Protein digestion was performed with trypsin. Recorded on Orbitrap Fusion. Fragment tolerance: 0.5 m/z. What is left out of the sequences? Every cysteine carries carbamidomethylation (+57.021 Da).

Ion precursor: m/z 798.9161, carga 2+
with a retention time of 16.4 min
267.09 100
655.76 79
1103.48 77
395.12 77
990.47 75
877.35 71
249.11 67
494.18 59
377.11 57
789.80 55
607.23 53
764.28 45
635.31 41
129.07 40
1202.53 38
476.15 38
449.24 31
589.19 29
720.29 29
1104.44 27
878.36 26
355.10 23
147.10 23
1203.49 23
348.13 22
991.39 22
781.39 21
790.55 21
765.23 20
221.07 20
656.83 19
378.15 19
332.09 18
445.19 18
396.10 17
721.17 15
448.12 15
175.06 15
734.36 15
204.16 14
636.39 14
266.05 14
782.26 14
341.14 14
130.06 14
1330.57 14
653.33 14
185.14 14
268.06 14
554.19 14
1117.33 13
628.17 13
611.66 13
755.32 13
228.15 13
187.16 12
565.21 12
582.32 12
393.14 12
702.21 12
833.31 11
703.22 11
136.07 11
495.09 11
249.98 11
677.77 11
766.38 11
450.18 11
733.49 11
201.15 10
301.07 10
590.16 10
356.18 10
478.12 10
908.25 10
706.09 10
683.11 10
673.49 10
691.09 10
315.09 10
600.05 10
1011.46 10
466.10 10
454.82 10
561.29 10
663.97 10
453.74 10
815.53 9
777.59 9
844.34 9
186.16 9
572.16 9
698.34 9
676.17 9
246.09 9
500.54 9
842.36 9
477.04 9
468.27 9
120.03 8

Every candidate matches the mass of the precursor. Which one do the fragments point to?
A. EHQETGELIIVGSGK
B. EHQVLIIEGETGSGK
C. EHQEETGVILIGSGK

Which one? B, EHQVLIIEGETGSGK.

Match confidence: almost certain, 99%
Annotated peaks: y_1-H2O 129.07, y_1 147.10, y_2 204.16, b_2-H2O 249.11, b_2 267.09, y_4 348.13, b_3-H2O 377.11, b_3 395.12, b_3 isotope 396.10, y_5 449.24, y_5 isotope 450.18, a_4 466.10, b_4-H2O 476.15, b_4-H2O isotope 477.04, b_4 494.18, b_4 isotope 495.09, b_5-H2O 589.19, b_5 607.23, y_7 635.31, y_7 isotope 636.39, b_6 720.29, b_6 isotope 721.17, y_14++ 734.36, y_8 764.28, y_8 isotope 765.23, parent-H2O++ 789.80, y_9 877.35, y_9 isotope 878.36, y_10 990.47, y_10 isotope 991.39, y_11 1103.48, y_11 isotope 1104.44, y_12 1202.53, y_12 isotope 1203.49, y_13 1330.57